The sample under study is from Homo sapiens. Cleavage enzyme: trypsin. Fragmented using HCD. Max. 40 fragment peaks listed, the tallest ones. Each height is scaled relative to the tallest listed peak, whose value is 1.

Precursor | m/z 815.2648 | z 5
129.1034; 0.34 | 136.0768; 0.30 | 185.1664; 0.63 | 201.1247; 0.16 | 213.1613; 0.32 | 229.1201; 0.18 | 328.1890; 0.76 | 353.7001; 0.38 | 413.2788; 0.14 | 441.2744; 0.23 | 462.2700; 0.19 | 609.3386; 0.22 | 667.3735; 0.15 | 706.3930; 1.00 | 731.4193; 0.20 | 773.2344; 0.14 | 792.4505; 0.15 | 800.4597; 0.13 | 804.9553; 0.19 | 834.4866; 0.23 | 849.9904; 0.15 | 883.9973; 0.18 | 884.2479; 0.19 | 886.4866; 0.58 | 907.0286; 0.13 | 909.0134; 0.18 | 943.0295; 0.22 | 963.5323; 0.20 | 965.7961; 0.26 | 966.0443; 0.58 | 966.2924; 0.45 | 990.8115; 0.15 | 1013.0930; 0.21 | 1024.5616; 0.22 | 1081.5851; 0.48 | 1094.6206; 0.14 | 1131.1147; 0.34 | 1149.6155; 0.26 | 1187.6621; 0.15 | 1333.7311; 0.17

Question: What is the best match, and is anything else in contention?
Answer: IVDLVSELKKDVLM(ox)VLVNYIYFKALWEKPFISSR, almost certain, 99%

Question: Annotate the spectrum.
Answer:
m/z 706.3930: y6
m/z 328.1890: b3
m/z 185.1664: a2
m/z 886.4866: y14++
m/z 1081.5851: y17++
m/z 353.7001: y6++
m/z 1131.1147: y18++
m/z 213.1613: b2
m/z 136.0768: immonium Y
m/z 1149.6155: y9
m/z 834.4866: y7
m/z 441.2744: b4
m/z 1024.5616: y16++
m/z 609.3386: y5
m/z 943.0295: y15++
m/z 1013.0930: b18++
m/z 963.5323: y8
m/z 731.4193: y12++
m/z 804.9553: y13++
m/z 462.2700: y4
m/z 229.1201: int DL
m/z 1333.7311: y11
m/z 201.1247: int IS
m/z 1187.6621: y19++
m/z 667.3735: y11++
m/z 849.9904: b15++
m/z 1094.6206: b19++
m/z 413.2788: a4
m/z 800.4597: b14++

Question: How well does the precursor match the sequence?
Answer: Theoretical m/z = 815.2577, thus error = +8.7 ppm.

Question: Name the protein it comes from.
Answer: Kallistatin (SERPINA4, P29622), residues 194 to 227.

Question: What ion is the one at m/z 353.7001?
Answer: The signal at m/z 353.7001 is annotated y6++: the last 6 residues (PFISSR), charge 2+.

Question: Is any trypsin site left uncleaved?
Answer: 3 missed, following K9, K10 and K23.